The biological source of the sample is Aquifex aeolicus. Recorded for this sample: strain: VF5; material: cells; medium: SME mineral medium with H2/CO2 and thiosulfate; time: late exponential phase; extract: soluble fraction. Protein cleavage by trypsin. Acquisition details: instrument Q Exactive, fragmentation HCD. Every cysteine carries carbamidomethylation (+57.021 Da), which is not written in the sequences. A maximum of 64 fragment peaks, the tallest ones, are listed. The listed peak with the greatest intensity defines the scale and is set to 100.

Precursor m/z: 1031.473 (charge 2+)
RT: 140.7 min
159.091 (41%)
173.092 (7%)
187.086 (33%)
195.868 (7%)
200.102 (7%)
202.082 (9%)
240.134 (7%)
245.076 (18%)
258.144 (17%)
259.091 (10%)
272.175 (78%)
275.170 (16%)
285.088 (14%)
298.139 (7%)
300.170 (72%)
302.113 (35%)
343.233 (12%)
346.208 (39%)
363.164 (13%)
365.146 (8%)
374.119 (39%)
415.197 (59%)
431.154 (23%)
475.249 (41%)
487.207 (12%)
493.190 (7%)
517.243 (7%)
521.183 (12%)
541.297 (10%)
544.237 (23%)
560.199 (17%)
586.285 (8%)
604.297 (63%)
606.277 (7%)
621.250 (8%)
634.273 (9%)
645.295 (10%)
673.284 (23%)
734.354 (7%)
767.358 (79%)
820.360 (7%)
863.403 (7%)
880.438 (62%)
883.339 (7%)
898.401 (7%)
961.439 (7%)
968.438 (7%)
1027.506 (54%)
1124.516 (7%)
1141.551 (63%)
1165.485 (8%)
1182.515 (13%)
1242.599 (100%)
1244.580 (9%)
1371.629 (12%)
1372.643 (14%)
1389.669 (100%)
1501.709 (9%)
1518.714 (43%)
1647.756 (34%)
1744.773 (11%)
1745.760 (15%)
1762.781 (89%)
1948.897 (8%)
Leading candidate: LWDEEFTNFLYEEAQK
Confidence in the match: near certain
PTMs: none
Molecular formula: C96H132N20O31
Matched intensity: 84%
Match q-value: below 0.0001
Species: Aquifex aeolicus
Neutral mass: 2060.931 Da
Order taken from the database: L1-W2, Q15-K16
Ion assignments: imm. W at 159.091 | int. AQ at 200.102 | int. DE at 245.076 | y2-NH3 at 258.144 | int. EE at 259.091 | a2 at 272.175 | y2 at 275.170 | b2 at 300.170 | int. WD at 302.113 | y3 at 346.208 | int. FTN at 363.164 | int. DEE at 374.119 | b3 at 415.197 | int. WDE at 431.154 | y4 at 475.249 | int. YEEA at 493.190 | b4 at 544.237 | int. WDEE at 560.199 | y5-H2O at 586.285 | y5 at 604.297 | b5 at 673.284 | y6 at 767.358 | b6 at 820.360 | y7-NH3 at 863.403 | y7 at 880.438 | y8 at 1027.506 | y9-NH3 at 1124.516 | y9 at 1141.551 | b9-NH3 at 1165.485 | b9 at 1182.515 | y10 at 1242.599 | y11-NH3 at 1372.643 | y11 at 1389.669 | y12 at 1518.714 | y13 at 1647.756 | y14-H2O at 1744.773 | y14-NH3 at 1745.760 | y14 at 1762.781